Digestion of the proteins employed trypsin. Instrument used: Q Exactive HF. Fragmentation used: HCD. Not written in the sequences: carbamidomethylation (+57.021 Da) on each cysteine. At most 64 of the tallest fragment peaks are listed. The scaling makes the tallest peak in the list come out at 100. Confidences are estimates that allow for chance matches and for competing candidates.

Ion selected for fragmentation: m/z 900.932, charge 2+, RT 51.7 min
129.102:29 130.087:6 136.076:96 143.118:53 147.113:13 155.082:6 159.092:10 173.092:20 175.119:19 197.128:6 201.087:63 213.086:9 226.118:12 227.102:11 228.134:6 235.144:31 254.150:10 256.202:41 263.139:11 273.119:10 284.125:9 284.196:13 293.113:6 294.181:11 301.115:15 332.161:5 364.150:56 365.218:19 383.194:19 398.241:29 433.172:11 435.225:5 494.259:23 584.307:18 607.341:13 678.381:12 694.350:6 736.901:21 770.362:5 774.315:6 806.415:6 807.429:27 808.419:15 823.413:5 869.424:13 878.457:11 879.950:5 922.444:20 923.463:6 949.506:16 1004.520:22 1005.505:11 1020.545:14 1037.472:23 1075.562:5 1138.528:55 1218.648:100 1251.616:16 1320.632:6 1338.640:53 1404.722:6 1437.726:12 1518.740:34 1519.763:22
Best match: no reliable match
Neutral mass: 1799.849 Da